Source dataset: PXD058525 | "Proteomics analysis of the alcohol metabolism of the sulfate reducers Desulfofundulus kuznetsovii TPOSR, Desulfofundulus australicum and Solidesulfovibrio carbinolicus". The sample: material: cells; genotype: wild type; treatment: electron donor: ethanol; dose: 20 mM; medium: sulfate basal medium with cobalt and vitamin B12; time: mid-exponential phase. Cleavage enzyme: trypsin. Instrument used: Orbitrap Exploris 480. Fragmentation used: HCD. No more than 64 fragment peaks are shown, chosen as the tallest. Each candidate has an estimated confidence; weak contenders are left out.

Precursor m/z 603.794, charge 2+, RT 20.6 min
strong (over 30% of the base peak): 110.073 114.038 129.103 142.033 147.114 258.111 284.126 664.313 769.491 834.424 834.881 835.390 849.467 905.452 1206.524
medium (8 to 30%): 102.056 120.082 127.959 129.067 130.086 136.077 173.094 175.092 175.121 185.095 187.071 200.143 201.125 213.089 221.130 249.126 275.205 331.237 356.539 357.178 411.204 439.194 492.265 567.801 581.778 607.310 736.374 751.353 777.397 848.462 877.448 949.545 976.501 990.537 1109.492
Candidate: ETAAGLGDMVSR, confident
PTMs: none
Formula: C48H83N15O19S
Theoretical neutral mass: 1205.5710 Da
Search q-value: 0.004
From protein: histidine kinase (C3Y92_13160, A0A4P6HLQ2)
Peaks accounted for:
a1 102.056
y1 175.121
b2-H2O 213.089
b3-H2O 284.126
y4 492.265
y6 664.313
y7 777.397
y8 834.424
y9 905.452
y10 976.501